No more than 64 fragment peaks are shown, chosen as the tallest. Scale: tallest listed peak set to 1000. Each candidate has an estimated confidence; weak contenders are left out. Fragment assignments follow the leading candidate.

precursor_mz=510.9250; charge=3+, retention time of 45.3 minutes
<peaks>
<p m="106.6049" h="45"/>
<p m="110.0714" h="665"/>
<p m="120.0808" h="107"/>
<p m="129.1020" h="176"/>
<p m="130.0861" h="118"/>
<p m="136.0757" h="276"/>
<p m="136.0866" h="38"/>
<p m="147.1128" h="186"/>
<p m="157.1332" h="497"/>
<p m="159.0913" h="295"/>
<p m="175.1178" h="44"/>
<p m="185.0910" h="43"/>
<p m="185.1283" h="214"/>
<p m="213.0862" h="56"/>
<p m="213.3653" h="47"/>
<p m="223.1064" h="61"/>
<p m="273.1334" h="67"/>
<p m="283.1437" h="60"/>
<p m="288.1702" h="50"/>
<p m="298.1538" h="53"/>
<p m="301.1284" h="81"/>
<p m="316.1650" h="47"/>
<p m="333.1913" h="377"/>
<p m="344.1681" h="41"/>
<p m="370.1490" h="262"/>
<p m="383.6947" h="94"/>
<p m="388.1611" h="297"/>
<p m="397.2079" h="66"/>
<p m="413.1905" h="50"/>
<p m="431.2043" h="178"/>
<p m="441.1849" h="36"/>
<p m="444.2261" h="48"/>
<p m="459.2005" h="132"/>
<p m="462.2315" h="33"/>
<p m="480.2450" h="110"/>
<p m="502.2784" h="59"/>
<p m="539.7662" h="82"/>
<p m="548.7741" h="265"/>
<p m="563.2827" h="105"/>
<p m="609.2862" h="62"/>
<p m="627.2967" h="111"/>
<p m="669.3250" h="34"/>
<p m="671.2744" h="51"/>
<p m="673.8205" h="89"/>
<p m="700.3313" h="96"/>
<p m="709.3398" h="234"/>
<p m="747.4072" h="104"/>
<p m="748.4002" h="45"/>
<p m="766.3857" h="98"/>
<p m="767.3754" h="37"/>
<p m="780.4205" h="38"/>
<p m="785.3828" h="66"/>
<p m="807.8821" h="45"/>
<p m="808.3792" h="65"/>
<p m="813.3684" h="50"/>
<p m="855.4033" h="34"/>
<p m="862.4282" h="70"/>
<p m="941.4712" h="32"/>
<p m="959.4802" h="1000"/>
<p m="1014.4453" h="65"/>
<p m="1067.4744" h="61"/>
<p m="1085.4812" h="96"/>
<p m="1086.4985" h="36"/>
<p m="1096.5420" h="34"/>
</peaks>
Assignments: y_8 at 959.4802; imm H at 110.0714; a_2 at 157.1332; y_2 at 333.1913; int(SYH) at 388.1611; imm W at 159.0913; imm Y at 136.0757; y_9^2+ at 548.7741; int(SYH-18) at 370.1490; y_12^2+ at 709.3398; b_2 at 185.1283; y_1 at 147.1128; y_1-18 at 129.1020; int(ASYH) at 459.2005; y_1-17 at 130.0861; int(PDALTE) at 627.2967; y_8^2+ at 480.2450; y_4 at 563.2827; y_6 at 747.4072; y_12-18^2+ at 700.3313; y_11^2+ at 673.8205; y_9-18^2+ at 539.7662; int(YH) at 301.1284; y_7 at 862.4282; int(YH-28) at 273.1334; int(PDAL) at 397.2079; y_3-17^2+ at 223.1064; int(PD) at 213.0862; y_3-18 at 444.2261; y_2-17 at 316.1650; int(PD-28) at 185.0910; b_8 at 855.4033; y_9 at 1096.5420; y_3 at 462.2315; y_8-18 at 941.4712
Sequences that fit:
1. LASYHPDALTEWK 99%
Modified residues: none; Formula: C71H103N17O21; Calculated mass: 1529.7514 Da; Precursor mass error: +1.1 ppm; Cleavages seen: 11 of 12

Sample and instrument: The sample originates from Maribacter sp. MAR_2009_72. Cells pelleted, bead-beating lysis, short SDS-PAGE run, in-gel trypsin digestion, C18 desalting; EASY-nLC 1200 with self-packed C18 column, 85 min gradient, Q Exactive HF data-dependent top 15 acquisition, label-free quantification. Sample conditions: strain: MAR_2009_72 (DSM 29384); material: cells; medium: HaHa_100V with 0.3 g/L casamino acids; treatment: galactose; dose: 2 g/L; time: harvest at OD600 0.25. Protein digestion was performed with trypsin. Instrument used: Q Exactive HF. Fragmentation used: HCD.